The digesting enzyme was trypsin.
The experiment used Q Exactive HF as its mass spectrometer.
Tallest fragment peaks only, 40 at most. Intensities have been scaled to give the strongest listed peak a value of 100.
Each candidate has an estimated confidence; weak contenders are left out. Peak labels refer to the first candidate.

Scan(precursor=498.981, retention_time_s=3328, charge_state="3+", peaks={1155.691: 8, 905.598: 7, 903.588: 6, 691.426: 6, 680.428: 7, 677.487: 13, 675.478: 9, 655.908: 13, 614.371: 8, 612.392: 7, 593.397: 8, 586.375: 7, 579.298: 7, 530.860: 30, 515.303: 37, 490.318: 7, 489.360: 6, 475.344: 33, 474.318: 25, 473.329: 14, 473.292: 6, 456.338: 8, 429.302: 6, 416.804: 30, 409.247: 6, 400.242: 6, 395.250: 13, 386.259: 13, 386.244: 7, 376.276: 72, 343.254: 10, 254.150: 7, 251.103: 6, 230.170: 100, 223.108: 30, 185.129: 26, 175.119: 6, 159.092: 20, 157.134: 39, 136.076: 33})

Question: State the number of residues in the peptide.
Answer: 9 residues.

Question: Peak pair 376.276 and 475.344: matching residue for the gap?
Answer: The spacing comes out at 99.068. That corresponds to valine (V), residue mass 99.068.

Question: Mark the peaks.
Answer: y1 = 376.276 | y2 = 475.344 | y3++ = 416.804 | y4++ = 474.318 | y5++ = 530.860 | y6++ = 612.392 | y7++ = 655.908 | y8++ = 691.426 | b2 = 185.129 | b3-H2O = 254.150 | a2 = 157.134 | internal SY-CO = 223.108 | internal SY = 251.103 | internal DK(tmt) = 473.292 | internal LDK(tmt) = 586.375 | imm Y = 136.076 | cleaved tag = 230.170

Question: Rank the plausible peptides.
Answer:
  LASYLDK(tmt)VK(tmt) (0.99)

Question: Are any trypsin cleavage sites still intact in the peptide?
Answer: Cleavage was missed after K7, for a total of 1.